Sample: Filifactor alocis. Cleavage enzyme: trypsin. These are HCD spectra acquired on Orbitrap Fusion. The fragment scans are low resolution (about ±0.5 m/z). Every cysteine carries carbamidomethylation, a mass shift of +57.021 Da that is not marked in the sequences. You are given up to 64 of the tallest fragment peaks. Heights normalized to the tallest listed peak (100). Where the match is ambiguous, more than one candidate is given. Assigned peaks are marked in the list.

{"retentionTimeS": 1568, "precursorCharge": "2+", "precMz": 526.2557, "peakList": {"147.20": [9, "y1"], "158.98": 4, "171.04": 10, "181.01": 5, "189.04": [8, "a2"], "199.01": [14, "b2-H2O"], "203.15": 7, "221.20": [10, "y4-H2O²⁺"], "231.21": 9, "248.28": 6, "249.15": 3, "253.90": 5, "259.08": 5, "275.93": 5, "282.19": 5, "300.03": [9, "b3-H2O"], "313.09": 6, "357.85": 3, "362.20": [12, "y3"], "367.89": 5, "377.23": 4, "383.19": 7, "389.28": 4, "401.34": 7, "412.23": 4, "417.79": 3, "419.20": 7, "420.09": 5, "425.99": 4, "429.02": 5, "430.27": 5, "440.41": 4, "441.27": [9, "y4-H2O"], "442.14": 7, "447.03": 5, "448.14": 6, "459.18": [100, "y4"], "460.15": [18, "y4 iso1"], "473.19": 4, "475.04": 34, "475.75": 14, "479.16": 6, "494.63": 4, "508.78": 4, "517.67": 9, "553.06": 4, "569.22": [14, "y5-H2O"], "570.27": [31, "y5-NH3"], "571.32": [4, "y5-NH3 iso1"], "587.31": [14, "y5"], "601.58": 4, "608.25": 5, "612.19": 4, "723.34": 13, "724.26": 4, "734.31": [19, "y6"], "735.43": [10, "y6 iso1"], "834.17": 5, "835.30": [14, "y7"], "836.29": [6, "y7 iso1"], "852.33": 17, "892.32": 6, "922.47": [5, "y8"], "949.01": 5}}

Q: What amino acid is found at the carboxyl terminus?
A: Lysine (K).

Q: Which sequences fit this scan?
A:
  ESTFQPNTK: 99%

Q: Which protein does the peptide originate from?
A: Transglycosylase SLT domain protein (HMPREF0389_01513, D6GTS4), residues 178 to 186.

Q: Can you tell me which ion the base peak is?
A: m/z 459.18: y4, the last 4 residues (PNTK), charge 1+.